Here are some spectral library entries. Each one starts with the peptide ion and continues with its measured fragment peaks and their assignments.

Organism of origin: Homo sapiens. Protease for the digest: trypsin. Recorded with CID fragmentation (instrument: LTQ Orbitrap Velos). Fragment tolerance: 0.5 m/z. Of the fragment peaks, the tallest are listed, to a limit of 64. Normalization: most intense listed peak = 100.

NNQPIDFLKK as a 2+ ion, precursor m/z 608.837
212.00 5
229.07 6 b2
275.24 3 y2
322.13 4
323.10 8
326.17 4
339.16 4 b3-H2O
340.14 12 b3-NH3
357.16 16 b3
437.32 3 b4-NH3
486.12 20 y8-H2O 2+
486.93 5
500.02 4
508.37 4
517.15 3
518.33 4
527.43 4
529.46 4
534.53 7
535.43 21 y4
536.38 8 y4 isotope
537.41 4
543.20 5
543.99 4
545.19 4
546.36 4
547.43 11
548.39 9
549.40 5
551.75 7
552.43 5
555.47 4
556.66 7
557.43 6
559.44 3
562.31 5
563.27 3
564.42 6
565.29 7
566.52 4
568.49 4
569.56 4
570.69 4
572.42 8
573.35 12
574.36 10
577.53 4
578.39 5
582.73 4
583.48 4
650.45 8 y5
651.44 4 y5 isotope
682.13 4
714.43 4
763.51 5 y6
782.82 4
842.57 5 y7-H2O
843.50 4
860.63 100 y7
861.60 38 y7 isotope
971.69 10 y8-NH3
972.61 4 y8-NH3 isotope
988.64 6 y8
989.59 5
Probability: 0.99